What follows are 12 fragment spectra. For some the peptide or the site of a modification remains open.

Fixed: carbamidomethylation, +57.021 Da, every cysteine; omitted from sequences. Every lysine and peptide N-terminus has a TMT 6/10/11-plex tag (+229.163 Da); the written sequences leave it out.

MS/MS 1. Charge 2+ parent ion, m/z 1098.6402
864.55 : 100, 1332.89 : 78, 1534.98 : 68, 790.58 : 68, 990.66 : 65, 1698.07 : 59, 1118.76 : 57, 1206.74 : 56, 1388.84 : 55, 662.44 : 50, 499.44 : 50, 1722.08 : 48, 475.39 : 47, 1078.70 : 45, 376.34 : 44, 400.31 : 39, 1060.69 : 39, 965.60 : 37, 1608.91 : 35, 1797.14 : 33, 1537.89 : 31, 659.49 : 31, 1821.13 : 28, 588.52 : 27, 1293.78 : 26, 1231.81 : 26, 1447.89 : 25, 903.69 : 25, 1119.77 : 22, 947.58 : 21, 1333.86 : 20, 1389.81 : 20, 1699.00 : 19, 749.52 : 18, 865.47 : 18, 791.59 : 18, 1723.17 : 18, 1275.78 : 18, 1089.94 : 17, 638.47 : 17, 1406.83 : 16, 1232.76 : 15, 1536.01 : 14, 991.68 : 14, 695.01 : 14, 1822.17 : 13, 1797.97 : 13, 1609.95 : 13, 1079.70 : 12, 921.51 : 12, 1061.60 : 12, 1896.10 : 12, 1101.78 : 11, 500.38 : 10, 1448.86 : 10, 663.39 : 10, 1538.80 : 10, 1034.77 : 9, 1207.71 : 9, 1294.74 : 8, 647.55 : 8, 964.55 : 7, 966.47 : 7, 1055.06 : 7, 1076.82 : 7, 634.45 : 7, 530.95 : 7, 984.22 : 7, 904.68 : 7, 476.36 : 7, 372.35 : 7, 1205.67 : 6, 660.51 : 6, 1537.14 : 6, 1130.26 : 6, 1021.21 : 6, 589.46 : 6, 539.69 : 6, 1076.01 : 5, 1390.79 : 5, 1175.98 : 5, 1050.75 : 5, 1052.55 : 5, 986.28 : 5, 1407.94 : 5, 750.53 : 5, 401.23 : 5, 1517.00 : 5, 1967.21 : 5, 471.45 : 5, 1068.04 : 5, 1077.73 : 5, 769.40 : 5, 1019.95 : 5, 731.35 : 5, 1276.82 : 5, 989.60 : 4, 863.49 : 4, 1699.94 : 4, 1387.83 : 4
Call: AVVYSN[Deamidated]TIQSIMAIVK
Assignment confidence: good
Theoretical neutral mass: 2195.2641 Da | Intensity explained: 88% | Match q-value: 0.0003
Fragment matches: 864.55 b6; 1332.89 y10; 1534.98 y12; 790.58 y5; 990.66 y7; 1698.07 y13; 1118.76 y8; 1206.74 b9; 1388.84 b11-H2O; 662.44 b4; 499.44 b3; 1722.08 b14; 475.39 y2; 1078.70 b8; 376.34 y1; 400.31 b2; 1060.69 b8-H2O; 965.60 b7; 1608.91 b13; 1797.14 y14; 1537.89 b12; 659.49 y4; 1821.13 b15; 588.52 y3; 1293.78 b10; 1231.81 y9; 1447.89 y11; 903.69 y6; 1119.77 y8 13C; 947.58 b7-H2O; 1333.86 y10 13C; 1699.00 y13 13C; 749.52 b5; 865.47 b6 13C; 791.59 y5 13C; 1723.17 b14 13C; 1275.78 b10-H2O; 1089.94 prec-H2O++; 1406.83 b11; 1232.76 y9 13C; 1536.01 y12 13C; 991.68 y7 13C; 1822.17 b15 13C; 1797.97 y14 13C; 1609.95 b13 13C; 1079.70 b8 13C; 1896.10 y15; 1101.78 y8-NH3; 500.38 b3 13C; 1448.86 y11 13C; 663.39 b4 13C; 1538.80 b12 13C; 1207.71 b9 13C; 1294.74 b10 13C; 966.47 b7 13C; 634.45 a4; 904.68 y6 13C; 476.36 y2 13C; 372.35 a2; 660.51 y4 13C; 589.46 y3 13C; 1050.75 a8; 1407.94 b11 13C; 750.53 b5 13C; 401.23 b2 13C; 1517.00 y12-H2O; 471.45 a3

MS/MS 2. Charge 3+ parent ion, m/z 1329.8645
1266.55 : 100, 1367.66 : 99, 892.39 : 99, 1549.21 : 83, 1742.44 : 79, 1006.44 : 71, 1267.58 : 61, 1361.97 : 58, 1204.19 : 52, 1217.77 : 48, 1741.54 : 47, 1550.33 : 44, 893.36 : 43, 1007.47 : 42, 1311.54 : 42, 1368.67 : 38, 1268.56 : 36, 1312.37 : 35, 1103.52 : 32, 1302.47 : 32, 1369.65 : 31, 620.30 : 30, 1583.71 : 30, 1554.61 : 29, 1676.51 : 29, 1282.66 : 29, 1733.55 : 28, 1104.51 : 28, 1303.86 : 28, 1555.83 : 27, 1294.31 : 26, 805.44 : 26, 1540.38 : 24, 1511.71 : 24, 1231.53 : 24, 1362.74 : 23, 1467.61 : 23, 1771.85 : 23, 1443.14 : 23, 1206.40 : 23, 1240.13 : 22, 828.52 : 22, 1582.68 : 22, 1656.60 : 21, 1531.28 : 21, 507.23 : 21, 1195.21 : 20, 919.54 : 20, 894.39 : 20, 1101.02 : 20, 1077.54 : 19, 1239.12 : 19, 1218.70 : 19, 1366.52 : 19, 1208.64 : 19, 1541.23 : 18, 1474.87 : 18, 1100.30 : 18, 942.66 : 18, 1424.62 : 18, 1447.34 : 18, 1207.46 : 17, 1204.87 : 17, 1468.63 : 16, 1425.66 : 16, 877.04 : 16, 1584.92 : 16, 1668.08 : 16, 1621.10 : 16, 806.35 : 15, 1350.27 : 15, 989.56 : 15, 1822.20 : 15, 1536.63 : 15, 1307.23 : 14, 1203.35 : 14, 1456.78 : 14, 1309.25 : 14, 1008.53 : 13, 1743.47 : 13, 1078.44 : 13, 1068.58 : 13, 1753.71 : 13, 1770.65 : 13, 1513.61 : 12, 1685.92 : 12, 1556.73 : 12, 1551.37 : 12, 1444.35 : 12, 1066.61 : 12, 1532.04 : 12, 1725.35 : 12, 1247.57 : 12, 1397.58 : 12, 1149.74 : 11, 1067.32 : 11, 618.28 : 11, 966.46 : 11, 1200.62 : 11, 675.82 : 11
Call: VCECNPNYTGSACDCSLDTSTCEASNGQICN[Deamidated]GR
Assignment confidence: good
Theoretical neutral mass: 3986.5743 Da | Intensity explained: 51% | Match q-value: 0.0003
Fragment matches: 1266.55 b8; 1367.66 b9; 892.39 b5; 1006.44 y9; 1267.58 b8 13C; 1361.97 y25++; 1217.77 b19++; 1741.54 b29++; 893.36 b5 13C; 1007.47 y9 13C; 1368.67 b9 13C; 1103.52 b7; 620.30 y5; 1554.61 y14; 1282.66 y23++; 1104.51 b7 13C; 805.44 y7; 1511.71 b11; 1467.61 y13; 1443.14 y26++; 1206.40 y11; 828.52 y15++; 1582.68 b12; 507.23 y4; 919.54 y8; 1077.54 y10; 1239.12 y22++; 1366.52 y12; 1208.64 b19-H2O++; 942.66 y17++; 1424.62 b10; 1207.46 y11 13C; 1468.63 y13 13C; 1425.66 b10 13C; 1621.10 b27++; 806.35 y7 13C; 1536.63 y14-H2O; 1078.44 y10 13C; 1753.71 y16-NH3; 1770.65 y16; 1685.92 y30++; 618.28 b3

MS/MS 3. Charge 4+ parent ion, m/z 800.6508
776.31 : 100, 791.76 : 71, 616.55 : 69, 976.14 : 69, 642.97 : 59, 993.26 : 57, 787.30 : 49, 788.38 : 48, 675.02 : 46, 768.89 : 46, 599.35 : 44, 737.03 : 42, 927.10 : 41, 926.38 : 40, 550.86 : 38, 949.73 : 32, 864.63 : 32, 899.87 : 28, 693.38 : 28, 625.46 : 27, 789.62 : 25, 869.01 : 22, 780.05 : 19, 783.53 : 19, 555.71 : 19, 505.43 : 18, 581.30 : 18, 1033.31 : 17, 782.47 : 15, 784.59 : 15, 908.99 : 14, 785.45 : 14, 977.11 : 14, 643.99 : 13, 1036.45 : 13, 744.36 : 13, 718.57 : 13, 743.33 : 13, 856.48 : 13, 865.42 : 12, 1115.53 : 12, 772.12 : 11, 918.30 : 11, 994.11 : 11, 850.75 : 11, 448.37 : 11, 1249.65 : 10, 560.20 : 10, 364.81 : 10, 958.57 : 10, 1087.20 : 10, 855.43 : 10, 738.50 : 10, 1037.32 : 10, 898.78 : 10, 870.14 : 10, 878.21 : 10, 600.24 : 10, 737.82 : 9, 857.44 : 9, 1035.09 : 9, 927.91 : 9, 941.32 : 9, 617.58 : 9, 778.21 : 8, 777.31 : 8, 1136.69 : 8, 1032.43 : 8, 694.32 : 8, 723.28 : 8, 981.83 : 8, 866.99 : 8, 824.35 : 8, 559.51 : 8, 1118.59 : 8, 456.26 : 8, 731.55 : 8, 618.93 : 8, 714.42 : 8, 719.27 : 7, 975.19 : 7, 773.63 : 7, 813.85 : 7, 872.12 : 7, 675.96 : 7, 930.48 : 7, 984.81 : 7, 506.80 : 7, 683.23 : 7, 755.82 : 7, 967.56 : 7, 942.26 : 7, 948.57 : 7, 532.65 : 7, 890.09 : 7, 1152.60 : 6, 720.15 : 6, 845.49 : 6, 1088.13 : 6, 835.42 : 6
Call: VTGTEGSSSTLVDYTSTSSTGGS[Phospho]PVRK
Assignment confidence: good
Theoretical neutral mass: 3198.5699 Da | Intensity explained: 37% | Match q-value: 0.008
Fragment matches: 776.31 prec-H3PO4++++; 976.14 y16++; 642.97 y10++; 993.26 b18-H2O++; 787.30 y13++; 599.35 y9++; 737.03 y12++; 926.38 y15++; 949.73 b17-H2O++; 864.63 b15++; 869.01 y14++; 505.43 y7++; 448.37 y5++; 1249.65 b11; 958.57 b17++; 1087.20 b20-H2O++; 1136.69 b10; 1032.43 y17++; 1118.59 b10-H2O; 456.26 y7-H3PO4++; 813.85 b14++; 930.48 b8-H2O; 506.80 y8-H3PO4++; 948.57 b8

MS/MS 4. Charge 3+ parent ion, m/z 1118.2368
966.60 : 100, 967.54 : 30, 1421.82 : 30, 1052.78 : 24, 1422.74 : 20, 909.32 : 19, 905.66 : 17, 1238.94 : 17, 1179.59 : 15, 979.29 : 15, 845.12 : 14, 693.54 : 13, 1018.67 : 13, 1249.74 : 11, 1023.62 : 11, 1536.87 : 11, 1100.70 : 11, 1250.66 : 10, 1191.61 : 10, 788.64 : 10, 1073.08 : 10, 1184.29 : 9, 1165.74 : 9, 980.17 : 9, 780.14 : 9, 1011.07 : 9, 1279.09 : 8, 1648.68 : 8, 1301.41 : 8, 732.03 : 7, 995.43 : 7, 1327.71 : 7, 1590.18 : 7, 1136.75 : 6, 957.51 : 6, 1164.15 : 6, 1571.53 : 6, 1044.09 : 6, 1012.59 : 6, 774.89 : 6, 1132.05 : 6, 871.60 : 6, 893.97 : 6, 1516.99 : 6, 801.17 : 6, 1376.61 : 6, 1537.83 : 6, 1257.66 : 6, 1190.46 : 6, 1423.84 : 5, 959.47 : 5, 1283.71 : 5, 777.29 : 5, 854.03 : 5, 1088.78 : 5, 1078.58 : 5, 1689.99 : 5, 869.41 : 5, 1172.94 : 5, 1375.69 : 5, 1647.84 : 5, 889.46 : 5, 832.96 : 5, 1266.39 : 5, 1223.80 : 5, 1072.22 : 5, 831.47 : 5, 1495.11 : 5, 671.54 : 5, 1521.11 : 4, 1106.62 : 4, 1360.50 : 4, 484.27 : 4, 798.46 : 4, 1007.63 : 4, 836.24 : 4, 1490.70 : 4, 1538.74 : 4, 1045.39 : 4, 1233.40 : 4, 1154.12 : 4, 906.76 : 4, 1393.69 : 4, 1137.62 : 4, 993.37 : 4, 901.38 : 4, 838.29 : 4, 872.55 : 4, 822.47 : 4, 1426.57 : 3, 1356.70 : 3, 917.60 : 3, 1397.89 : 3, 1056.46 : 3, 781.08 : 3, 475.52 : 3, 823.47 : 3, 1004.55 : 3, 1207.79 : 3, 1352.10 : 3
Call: IRQEDENFNSLLQN[Deamidated]GDILNSSTEEK
Assignment confidence: firm
Theoretical neutral mass: 3351.6836 Da | Intensity explained: 38% | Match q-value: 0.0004
Fragment matches: 966.60 b14++; 1421.82 y11; 1052.78 b16++; 1422.74 y11 13C; 909.32 b13++; 845.12 b12++; 1249.74 y9; 1023.62 y7; 1536.87 y12; 1250.66 y9 13C; 788.64 b11++; 1165.74 b18++; 1136.75 y8; 871.60 b5; 1537.83 y12 13C; 1375.69 b9; 832.96 y13++; 1266.39 b20++; 1137.62 y8 13C; 872.55 b5 13C; 822.47 y5

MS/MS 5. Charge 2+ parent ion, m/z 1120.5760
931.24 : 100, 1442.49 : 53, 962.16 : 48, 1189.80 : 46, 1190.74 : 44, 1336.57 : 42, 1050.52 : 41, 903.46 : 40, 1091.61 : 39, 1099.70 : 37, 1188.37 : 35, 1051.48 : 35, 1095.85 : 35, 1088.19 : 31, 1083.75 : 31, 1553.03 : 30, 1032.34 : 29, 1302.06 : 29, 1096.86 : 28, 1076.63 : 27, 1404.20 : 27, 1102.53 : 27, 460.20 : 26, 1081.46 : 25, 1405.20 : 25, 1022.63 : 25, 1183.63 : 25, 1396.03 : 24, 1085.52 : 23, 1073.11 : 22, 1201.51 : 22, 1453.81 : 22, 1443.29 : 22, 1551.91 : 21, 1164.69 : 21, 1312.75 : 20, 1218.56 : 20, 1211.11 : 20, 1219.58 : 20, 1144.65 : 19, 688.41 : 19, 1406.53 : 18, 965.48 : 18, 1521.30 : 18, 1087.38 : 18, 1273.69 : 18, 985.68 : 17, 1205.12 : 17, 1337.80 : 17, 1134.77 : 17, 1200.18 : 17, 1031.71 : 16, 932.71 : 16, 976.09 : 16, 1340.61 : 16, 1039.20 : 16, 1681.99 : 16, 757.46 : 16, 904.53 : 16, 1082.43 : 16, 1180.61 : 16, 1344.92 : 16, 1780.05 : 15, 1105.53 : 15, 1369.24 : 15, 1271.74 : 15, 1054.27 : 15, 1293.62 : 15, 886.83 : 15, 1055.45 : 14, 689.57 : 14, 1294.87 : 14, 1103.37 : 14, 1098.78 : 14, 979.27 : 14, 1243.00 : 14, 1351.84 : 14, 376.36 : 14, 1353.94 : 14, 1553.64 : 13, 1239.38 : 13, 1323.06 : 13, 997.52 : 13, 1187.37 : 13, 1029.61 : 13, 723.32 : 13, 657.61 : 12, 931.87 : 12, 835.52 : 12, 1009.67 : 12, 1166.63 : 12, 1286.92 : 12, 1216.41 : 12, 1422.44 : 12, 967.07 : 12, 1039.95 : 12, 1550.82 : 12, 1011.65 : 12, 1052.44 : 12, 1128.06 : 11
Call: DDVESQFPAWISQFLAR selected as M+2
Assignment confidence: tentative
Fragment matches: 1050.52 b7; 903.46 b6; 1091.61 y9; 460.20 b2; 1201.51 b9-NH3; 1218.56 b9; 688.41 b4; 904.53 b6 13C; 1550.82 y13

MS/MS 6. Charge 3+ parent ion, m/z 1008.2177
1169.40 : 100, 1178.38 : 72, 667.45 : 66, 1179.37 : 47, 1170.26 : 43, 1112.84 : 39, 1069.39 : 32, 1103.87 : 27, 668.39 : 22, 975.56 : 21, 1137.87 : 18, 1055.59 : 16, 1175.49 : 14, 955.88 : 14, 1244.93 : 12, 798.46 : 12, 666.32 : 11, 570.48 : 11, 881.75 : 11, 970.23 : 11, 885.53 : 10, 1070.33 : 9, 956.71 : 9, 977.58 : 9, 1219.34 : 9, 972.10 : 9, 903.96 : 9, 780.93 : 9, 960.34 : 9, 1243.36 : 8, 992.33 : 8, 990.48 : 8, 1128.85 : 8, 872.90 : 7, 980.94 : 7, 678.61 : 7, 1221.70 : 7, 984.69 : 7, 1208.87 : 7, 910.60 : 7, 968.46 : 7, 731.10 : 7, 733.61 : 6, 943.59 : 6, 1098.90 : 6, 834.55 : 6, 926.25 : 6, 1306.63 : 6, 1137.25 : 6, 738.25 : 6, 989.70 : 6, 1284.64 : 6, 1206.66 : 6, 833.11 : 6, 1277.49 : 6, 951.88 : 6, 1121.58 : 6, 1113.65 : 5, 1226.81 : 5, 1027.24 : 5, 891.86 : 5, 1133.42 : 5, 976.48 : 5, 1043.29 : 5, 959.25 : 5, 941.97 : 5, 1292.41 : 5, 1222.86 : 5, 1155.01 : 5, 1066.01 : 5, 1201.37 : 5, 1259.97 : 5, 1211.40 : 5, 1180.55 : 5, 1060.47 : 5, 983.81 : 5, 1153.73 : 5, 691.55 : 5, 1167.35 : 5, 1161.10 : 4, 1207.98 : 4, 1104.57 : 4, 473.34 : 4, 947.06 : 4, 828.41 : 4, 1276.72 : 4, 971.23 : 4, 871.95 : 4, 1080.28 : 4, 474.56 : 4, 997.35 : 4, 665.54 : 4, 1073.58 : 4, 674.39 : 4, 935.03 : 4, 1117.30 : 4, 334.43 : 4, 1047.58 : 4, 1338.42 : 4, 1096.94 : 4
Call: LVACAQSGHEVTLSNLNLSMPPPK selected as M+1
Assignment confidence: speculative
Alternative assignments: LVACAQSGHEVTLSNLN[Deamidated]LSMPPPK, speculative
Fragment matches for the first candidate: 1169.40 b20-H2O++; 1178.38 b20++; 667.45 y4; 1112.84 b19++; 1069.39 b18++; 1103.87 b19-H2O++; 668.39 y4 13C; 1175.49 y20++; 955.88 b16++; 798.46 y5; 570.48 y3; 885.53 y6; 1153.73 b9; 473.34 y2; 935.03 y15++

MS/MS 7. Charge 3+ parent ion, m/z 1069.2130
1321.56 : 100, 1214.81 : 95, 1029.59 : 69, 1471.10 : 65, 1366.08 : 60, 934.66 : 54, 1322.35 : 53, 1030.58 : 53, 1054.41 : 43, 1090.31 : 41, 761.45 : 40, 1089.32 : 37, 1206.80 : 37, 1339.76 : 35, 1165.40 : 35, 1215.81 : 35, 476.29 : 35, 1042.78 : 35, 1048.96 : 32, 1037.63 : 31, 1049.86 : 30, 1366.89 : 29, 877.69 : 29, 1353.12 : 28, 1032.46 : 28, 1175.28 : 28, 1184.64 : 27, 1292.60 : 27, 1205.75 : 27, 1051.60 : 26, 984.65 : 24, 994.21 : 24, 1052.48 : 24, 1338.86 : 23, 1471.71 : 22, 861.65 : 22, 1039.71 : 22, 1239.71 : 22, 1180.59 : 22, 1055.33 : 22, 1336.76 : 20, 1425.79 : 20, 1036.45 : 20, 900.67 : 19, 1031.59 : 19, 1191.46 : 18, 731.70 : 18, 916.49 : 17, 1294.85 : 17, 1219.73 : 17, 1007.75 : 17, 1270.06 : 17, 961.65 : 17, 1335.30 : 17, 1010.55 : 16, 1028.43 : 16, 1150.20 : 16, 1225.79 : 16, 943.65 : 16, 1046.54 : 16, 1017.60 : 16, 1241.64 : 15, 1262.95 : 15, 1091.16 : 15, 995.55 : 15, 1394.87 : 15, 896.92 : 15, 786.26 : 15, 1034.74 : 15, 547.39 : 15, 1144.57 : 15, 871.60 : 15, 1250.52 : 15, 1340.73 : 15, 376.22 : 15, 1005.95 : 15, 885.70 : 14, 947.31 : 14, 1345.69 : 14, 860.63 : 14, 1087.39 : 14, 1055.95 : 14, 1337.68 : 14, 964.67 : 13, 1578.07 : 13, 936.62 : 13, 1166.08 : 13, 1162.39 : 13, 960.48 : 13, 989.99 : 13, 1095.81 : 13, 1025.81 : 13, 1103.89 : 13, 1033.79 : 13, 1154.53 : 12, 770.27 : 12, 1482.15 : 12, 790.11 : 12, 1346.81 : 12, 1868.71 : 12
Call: IVECQGLPIVN[Deamidated]GQCDPYATVTLAGPFR
Assignment confidence: fair
Alternative assignments: IVECQGLPIVNGQ[Deamidated]CDPYATVTLAGPFR, speculative
Fragment matches for the first candidate: 1029.59 b7; 1366.08 b23++; 934.66 y17++; 1030.58 b7 13C; 761.45 y7; 1089.32 y20++; 476.29 y4; 1032.46 y10; 1292.60 y12; 1338.86 b10; 1239.71 b9; 916.49 b6; 961.65 y9; 943.65 y9-H2O; 547.39 y5; 1005.95 b16++; 860.63 y8

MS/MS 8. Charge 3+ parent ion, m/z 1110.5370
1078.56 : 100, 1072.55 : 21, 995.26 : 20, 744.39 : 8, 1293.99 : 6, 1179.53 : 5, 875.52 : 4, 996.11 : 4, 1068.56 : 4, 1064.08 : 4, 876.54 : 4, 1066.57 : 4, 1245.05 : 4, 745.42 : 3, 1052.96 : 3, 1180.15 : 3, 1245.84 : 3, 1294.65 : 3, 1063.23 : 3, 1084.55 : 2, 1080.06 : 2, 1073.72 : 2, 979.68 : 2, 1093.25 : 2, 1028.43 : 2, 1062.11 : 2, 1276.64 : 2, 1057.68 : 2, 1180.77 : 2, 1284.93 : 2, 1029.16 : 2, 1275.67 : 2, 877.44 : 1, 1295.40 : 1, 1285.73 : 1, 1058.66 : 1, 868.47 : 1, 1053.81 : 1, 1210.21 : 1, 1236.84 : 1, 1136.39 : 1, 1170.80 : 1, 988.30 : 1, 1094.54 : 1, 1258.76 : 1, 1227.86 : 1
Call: RGEGDAPFSEPGTTSTQRPSS[Phospho]PETATK
Assignment confidence: tentative
Alternative assignments: RGEGDAPFSEPGTTSTQRPS[Phospho]SPETATK, speculative; RGEGDAPFSEPGTTS[Phospho]TQRPSSPETATK, speculative
Fragment matches for the first candidate: 744.39 b5; 1179.53 b21-H3PO4++; 875.52 y6; 745.42 b5 13C

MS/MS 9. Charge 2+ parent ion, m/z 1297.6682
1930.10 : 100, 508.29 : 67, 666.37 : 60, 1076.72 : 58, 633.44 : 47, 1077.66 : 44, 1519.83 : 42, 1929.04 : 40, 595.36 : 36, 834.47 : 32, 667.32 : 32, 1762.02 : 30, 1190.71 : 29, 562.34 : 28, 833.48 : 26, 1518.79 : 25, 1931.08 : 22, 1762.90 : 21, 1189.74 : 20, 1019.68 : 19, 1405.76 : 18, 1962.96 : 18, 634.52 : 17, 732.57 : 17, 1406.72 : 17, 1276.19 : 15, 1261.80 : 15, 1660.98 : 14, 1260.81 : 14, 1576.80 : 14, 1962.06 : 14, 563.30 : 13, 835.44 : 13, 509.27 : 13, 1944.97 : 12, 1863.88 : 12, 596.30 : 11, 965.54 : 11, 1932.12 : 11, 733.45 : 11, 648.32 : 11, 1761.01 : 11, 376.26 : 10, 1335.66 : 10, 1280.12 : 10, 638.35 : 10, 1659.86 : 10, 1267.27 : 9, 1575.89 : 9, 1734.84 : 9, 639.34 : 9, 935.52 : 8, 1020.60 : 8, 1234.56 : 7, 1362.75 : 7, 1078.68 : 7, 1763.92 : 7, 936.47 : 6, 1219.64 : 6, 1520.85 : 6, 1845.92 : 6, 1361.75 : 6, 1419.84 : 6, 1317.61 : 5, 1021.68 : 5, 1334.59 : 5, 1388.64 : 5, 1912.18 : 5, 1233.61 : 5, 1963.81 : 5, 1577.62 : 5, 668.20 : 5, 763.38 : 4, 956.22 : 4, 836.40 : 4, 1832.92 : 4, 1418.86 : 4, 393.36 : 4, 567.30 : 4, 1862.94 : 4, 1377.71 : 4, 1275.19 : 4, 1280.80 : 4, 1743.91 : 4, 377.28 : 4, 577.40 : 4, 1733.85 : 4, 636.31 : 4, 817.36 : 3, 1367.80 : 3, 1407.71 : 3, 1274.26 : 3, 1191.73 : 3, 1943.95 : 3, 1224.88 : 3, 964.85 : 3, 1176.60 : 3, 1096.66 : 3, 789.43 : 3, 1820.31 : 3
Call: YDSAPATD[Dehydrated]GSGTALGWTVAWK
Assignment confidence: tentative
Alternative assignments: YDSAPATDGS[Dehydrated]GTALGWTVAWK, tentative
Fragment matches for the first candidate: 508.29 b2; 666.37 b4; 1076.72 y7; 633.44 y3; 1077.66 y7 13C; 1929.04 y17; 595.36 b3; 834.47 b6; 667.32 b4 13C; 1762.02 b16; 562.34 y2; 833.48 y5; 1518.79 b14; 1762.90 b16 13C; 1189.74 y8; 1019.68 y6; 1405.76 b13; 1962.96 b18 13C; 634.52 y3 13C; 732.57 y4; 1406.72 b13 13C; 1260.81 y9; 1962.06 b18; 563.30 y2 13C; 835.44 b6 13C; 509.27 b2 13C; 596.30 b3 13C; 648.32 b4-H2O; 1761.01 y15; 376.26 y1; 638.35 a4; 1659.86 y14; 1575.89 b15; 935.52 b7; 1020.60 y6 13C; 1845.92 b17-NH3; 1361.75 y10; 1317.61 b12-NH3; 1334.59 b12; 1388.64 b13-NH3; 1233.61 b11; 763.38 b5; 1418.86 y11; 393.36 b1; 567.30 a3; 1862.94 b17; 1377.71 a13; 377.28 y1 13C; 577.40 b3-H2O; 1733.85 a16; 1943.95 b18-H2O; 1176.60 b10

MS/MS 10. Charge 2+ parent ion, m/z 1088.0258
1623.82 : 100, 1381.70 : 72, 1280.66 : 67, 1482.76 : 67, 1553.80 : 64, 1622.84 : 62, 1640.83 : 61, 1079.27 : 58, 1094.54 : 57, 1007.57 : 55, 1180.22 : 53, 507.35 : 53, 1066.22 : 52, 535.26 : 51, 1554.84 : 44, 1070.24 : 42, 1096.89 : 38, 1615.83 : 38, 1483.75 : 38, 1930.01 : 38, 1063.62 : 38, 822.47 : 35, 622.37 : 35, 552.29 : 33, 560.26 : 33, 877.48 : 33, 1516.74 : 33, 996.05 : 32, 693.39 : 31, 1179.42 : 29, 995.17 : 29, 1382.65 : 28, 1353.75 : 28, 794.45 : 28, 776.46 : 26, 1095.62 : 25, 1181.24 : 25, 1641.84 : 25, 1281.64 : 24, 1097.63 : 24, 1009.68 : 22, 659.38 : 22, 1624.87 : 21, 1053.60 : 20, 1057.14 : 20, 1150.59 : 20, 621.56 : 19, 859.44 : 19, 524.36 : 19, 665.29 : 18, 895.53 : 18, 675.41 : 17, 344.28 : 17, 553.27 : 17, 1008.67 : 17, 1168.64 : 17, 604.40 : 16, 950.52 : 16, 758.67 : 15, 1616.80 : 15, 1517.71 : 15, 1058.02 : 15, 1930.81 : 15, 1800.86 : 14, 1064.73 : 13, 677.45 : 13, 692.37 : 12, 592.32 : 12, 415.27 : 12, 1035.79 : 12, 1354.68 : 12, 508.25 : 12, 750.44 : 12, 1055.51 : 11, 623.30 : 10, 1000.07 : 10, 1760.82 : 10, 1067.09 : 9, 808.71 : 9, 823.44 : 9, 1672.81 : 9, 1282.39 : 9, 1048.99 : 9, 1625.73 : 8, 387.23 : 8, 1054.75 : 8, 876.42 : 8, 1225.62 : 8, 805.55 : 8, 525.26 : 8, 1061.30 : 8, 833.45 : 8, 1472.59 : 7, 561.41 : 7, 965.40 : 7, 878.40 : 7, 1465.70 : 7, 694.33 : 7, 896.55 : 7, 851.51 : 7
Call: unidentified

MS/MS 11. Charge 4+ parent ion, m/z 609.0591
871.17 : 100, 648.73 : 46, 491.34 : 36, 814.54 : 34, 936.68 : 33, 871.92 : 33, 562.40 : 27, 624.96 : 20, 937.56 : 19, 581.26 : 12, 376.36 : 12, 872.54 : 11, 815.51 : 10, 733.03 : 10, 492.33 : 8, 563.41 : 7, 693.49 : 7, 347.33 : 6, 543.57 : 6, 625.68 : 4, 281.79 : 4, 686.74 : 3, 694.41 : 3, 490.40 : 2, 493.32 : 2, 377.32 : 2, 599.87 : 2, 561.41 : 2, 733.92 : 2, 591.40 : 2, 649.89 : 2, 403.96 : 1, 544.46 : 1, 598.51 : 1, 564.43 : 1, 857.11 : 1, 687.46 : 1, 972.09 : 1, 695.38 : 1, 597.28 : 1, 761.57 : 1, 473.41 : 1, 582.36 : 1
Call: LEYNYNSHN[Deamidated]VYIMADK
Assignment confidence: fair
Alternative assignments: LEYNYN[Deamidated]SHNVYIMADK, speculative; LEYN[Deamidated]YNSHNVYIMADK, speculative
Fragment matches for the first candidate: 871.17 b12++; 491.34 y2; 814.54 b11++; 936.68 b13++; 562.40 y3; 376.36 y1; 733.03 b10++; 492.33 y2 13C; 563.41 y3 13C; 693.49 y4; 347.33 y4++; 625.68 b8++; 281.79 y3++; 694.41 y4 13C; 377.32 y1 13C

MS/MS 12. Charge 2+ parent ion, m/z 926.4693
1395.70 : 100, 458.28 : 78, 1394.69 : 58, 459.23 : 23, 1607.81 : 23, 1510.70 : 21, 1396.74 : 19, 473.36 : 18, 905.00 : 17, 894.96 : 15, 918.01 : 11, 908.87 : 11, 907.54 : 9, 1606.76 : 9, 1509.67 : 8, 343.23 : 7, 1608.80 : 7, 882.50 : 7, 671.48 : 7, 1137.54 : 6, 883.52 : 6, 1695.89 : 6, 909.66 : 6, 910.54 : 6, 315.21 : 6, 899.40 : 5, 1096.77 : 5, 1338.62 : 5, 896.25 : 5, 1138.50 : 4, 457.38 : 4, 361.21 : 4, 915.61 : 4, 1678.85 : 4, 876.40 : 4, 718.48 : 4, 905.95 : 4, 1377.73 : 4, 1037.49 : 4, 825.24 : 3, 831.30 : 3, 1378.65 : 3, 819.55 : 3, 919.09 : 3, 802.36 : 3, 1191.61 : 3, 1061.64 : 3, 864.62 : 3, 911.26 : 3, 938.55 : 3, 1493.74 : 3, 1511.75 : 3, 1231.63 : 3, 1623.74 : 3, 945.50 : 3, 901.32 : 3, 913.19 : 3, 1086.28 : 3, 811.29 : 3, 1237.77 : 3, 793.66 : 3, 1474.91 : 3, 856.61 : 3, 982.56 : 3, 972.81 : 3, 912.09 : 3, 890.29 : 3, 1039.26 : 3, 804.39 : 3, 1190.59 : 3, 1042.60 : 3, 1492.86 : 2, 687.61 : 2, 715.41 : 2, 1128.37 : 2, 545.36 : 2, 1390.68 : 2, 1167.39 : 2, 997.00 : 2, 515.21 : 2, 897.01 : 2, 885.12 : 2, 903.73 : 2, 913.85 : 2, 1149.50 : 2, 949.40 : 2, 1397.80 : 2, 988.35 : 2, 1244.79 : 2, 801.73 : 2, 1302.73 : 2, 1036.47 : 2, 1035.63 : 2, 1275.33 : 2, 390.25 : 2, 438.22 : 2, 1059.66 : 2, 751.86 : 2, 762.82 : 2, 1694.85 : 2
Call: IN[Deamidated]GTVTENMSLTDAR
Assignment confidence: good
Theoretical neutral mass: 1850.9247 Da | Intensity explained: 33% | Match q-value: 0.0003
Fragment matches: 458.28 b2; 1394.69 y13; 459.23 b2 13C; 907.54 y8; 1606.76 b13; 1509.67 y14; 343.23 b1; 1137.54 y10; 315.21 a1; 1138.50 y10 13C; 361.21 y3; 945.50 b7; 1190.59 b9; 1042.60 b8-NH3; 715.41 b5; 1390.68 b11; 515.21 b3; 1036.47 y9; 1059.66 b8

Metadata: Species sampled: Homo sapiens. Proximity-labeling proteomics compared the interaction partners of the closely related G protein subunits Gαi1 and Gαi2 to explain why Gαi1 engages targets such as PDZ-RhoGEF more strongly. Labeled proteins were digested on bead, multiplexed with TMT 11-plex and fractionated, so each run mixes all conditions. For digestion, trypsin was used. For these measurements the instrument was Orbitrap Fusion and fragmentation was done by CID. Expect fragment mass errors of up to 0.5 m/z.